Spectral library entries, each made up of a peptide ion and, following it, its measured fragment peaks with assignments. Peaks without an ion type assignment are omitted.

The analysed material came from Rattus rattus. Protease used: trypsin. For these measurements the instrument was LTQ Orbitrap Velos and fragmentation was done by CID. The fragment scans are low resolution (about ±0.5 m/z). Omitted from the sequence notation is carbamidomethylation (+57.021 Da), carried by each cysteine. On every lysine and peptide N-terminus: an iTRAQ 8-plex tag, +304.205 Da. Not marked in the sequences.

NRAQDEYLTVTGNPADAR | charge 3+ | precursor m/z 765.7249
- 246.21 0.205 <y2>
- 445.43 0.449 <b5++>
- 509.88 0.272 <b6++>
- 529.29 0.189 <y5>
- 530.27 0.042 <y5 M+1>
- 591.46 0.677 <b7++>
- 643.39 0.154 <y6>
- 644.42 0.038 <y6 M+1>
- 647.88 0.420 <b8++>
- 689.58 1.000 <b9-H2O++>
- 698.62 0.419 <b9++>
- 700.44 0.618 <y7>
- 701.40 0.203 <y7 M+1>
- 739.10 0.423 <b10-H2O++>
- 789.76 0.191 <b11-H2O++>
- 798.71 0.247 <b11++>
- 801.46 0.847 <y8>
- 802.46 0.316 <y8 M+1>
- 884.25 0.260 <b13++>
- 889.54 0.111 <b5>
- 890.57 0.043 <b5 M+1>
- 900.53 0.314 <y9>
- 901.57 0.126 <y9 M+1>
- 983.55 0.022 <y10-H2O>
- 1001.56 0.442 <y10>
- 1002.56 0.179 <y10 M+1>
- 1016.83 0.092 <b16-H2O++>
- 1018.58 0.064 <b6>
- 1019.60 0.031 <b6 M+1>
- 1025.77 0.336 <b16++>
- 1114.70 0.067 <y11>
- 1115.65 0.049 <y11 M+1>
- 1181.57 0.082 <b7>
- 1182.63 0.038 <b7 M+1>
- 1294.67 0.083 <b8>
- 1295.70 0.043 <b8 M+1>
- 1406.77 0.049 <y13>
- 1407.67 0.031 <y13 M+1>
- 1494.84 0.028 <b10>
Conf.: 99%